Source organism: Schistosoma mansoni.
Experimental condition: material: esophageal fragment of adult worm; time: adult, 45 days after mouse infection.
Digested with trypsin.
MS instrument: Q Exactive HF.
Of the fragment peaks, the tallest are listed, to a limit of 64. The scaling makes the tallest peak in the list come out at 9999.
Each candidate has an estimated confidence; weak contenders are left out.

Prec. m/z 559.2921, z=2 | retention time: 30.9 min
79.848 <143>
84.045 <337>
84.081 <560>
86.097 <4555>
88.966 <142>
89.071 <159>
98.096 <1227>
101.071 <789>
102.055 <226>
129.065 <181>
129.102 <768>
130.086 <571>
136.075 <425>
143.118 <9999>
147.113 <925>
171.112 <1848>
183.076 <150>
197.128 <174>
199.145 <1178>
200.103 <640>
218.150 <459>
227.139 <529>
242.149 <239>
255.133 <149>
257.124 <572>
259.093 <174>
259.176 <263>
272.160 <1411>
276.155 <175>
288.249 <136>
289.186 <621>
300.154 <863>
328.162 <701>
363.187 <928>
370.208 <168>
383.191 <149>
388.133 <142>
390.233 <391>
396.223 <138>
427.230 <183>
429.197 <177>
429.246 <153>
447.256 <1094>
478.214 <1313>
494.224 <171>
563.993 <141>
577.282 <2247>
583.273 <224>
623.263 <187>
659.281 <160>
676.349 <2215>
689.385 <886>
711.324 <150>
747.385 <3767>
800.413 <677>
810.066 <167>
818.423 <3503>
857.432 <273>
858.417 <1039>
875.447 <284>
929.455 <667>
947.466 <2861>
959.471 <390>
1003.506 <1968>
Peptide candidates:
- [+57.0215]-IEEELGTAAK (85%)
Modifications: carbamidomethylation on the N-terminus; Calculated mass: 1116.5663 Da; Matched intensity: 58%; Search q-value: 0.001; Residues the ladder does not order: E4-L5
Assignments:
  84.045 immonium E-18
  84.081 immonium K-17
  86.097 immonium L/I
  102.055 immonium E
  129.102 y1-18
  130.086 y1-17
  143.118 a1
  147.113 y1
  171.112 b1
  218.150 y2
  259.093 int. EE
  272.160 a2
  289.186 y3
  300.154 b2
  388.133 int. EEE
  390.233 y4
  429.197 b3
  429.246 y5-18
  447.256 y5
  689.385 y7
  800.413 y8-18
  818.423 y8
  929.455 y9-18
  947.466 y9